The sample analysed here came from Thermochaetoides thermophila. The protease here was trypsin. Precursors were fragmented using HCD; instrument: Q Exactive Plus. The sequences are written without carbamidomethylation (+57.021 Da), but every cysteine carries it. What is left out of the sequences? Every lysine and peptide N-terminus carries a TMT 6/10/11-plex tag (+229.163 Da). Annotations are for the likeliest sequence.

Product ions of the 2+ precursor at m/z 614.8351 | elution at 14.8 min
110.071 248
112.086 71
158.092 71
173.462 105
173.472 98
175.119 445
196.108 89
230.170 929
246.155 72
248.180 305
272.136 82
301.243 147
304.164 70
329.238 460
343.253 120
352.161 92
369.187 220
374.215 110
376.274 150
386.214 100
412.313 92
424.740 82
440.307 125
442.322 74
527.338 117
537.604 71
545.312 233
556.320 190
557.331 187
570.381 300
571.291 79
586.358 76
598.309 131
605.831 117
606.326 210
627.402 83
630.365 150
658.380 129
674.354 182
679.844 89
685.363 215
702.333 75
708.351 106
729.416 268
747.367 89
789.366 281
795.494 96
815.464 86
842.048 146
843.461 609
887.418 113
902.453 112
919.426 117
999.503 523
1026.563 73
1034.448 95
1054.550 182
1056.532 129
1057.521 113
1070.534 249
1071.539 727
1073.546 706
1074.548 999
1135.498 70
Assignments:
* 175.119 = y1 +R
* 386.214 = y3 +PN
* 571.291 = y5 +AN
* 702.333 = y6 +M
* 789.366 = y7 +S
* 902.453 = y8 +I
* 440.307 = b2 +PI
* 527.338 = b3 +S
* 658.380 = b4 +M
* 729.416 = b5 +A
* 843.461 = b6 +N
* 1054.550 = b8 +PN
* 158.092 = y1-NH3
* 272.136 = y2-NH3
* 369.187 = y3-NH3
* 412.313 = a2
* 815.464 = a6
* 1026.563 = a8
* 605.831 = prec-H2O++
* 606.326 = prec-NH3++
* 112.086 = immonium R-NH3
* 230.170 = whole tag
Possible peptides:
- PISMANPNR 99%
PTMs: only the fixed ones
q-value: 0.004
From protein: Zinc finger domain-containing protein (CTHT_0058170, G0SCR6)
Neutral mass: 1227.656 Da
Order not fixed by the main ion series: P7-N8